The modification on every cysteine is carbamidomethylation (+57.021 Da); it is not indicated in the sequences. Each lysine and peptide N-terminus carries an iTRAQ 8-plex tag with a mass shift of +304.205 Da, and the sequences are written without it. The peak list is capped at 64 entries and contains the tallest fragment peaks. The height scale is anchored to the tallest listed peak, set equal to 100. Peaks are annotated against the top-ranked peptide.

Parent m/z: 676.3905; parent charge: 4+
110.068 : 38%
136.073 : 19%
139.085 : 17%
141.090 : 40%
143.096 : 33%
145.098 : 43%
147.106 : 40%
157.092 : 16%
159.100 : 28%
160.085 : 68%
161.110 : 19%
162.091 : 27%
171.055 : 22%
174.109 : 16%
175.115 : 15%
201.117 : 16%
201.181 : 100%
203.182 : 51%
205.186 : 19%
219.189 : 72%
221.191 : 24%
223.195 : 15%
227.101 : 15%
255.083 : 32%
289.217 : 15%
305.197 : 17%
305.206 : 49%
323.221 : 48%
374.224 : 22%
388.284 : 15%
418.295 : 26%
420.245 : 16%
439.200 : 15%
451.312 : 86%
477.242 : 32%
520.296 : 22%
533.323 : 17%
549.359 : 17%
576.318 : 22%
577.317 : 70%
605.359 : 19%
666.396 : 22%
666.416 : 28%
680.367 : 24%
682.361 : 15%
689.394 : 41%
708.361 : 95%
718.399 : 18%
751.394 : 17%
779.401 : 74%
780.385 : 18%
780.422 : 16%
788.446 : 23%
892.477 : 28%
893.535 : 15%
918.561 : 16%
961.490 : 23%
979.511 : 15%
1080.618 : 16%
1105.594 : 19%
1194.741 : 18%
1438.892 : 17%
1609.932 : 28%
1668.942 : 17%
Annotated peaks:
* 451.312 = y1 +K
* 666.416 = y3 +SQ
* 893.535 = y5 +NL
* 1438.892 = y7 +KI
* 520.296 = b2 +SQ
* 577.317 = b3 +G
* 708.361 = b4 +M
* 779.401 = b5 +A
* 892.477 = b6 +L
* 979.511 = b7 +S
* 961.490 = b7-H2O
* 680.367 = a4
Sequence: SQGMALSLGDKINLSQK
Est. probability: 99%
Calculated mass: 2701.5565 Da
Bond coverage: 10 of 16
Neutral mass: 2701.533 Da
Residues whose order the peaks leave open: S1-Q2, L8-D10, K11-I12, N13-L14, S15-Q16

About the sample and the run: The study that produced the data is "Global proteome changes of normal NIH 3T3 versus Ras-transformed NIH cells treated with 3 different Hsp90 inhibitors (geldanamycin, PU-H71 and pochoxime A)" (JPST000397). The sample is from Mus musculus. Sample conditions: material: cultured fibroblast cells; time: 24 h treatment; medium: DMEM with 10% fetal bovine serum; mixed in run: normal NIH-3T3 and Ras-transformed NIH-3T3 cells treated with vehicle (DMSO), geldanamycin, PU-H71 or pochoxime A. Proteolysis: trypsin. The peptides were measured on TripleTOF 5600.